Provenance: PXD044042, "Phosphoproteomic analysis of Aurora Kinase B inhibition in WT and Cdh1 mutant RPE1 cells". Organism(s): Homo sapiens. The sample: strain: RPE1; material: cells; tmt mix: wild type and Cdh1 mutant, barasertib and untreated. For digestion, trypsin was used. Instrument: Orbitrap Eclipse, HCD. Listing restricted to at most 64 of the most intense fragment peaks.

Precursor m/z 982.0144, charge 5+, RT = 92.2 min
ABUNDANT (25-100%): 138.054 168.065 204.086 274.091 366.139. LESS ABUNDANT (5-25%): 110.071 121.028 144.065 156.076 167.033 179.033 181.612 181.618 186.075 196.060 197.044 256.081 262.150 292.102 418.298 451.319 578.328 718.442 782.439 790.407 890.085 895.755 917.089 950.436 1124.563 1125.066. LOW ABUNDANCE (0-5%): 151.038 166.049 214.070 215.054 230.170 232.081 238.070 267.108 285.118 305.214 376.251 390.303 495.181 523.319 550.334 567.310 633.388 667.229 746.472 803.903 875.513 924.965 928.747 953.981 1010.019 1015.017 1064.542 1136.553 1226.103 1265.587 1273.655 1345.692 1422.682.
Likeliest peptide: [TMTpro]-LC[Carbamidomethyl]PDC[Carbamidomethyl]PLLAPLN[Glycan:HexNAc5Hex6NeuAc3]DSR
Certainty: 90%
Modifications: a TMTpro tag on the N-terminus, carbamidomethylation on C2, carbamidomethylation on C5 and an N-glycan of composition HexNAc5Hex6NeuAc3 on N12 | Elemental formula: C190[13C]7H322N30[15N]2O106S2 | Theoretical neutral mass: 4905.0407 Da | Share of listed intensity explained: 62% | Bond coverage: 6 of 14 | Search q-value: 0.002 | Organism: Bos taurus
Peak annotations: {"HexNAc fragment oxonium": 138.054, "HexNAc fragment oxonium": 144.065, "HexNAc-2H2O oxonium": 168.065, "HexNAc-H2O oxonium": 186.075, "HexNAc oxonium": 204.086, "y2+": 262.150, "NeuAc-H2O oxonium": 274.091, "NeuAc oxonium": 292.102, "tag ion": 305.214, "HexHexNAc oxonium": 366.139, "a1+": 390.303, "b1+": 418.298, "a2+": 550.334, "b2+": 578.328, "b4+": 790.407, "b5+": 950.436, "Y1++": 1124.563, "Y1++ 13C": 1125.066, "Y2++": 1226.103, "b8+": 1273.655}